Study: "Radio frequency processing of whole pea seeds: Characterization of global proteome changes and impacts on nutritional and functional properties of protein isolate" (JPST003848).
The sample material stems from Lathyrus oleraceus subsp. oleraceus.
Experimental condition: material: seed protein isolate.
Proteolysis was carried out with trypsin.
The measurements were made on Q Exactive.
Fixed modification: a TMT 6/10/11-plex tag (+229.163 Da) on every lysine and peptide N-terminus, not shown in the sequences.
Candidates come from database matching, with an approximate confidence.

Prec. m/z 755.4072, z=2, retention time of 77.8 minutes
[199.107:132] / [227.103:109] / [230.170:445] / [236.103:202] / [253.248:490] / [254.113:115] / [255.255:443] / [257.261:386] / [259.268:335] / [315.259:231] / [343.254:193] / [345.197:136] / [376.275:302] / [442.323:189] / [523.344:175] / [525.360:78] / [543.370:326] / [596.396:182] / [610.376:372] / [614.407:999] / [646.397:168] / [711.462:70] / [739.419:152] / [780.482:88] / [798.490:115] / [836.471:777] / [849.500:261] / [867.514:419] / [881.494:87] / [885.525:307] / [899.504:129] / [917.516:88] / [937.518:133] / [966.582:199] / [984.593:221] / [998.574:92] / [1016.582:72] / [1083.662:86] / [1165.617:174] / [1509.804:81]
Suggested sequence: DPVFSFWLNR 0.60
Neutral mass: 1508.800 Da
Labelled peaks: 230.170 (tag ion), 345.197 (b1), 1165.617 (y9), 1509.804 (parent)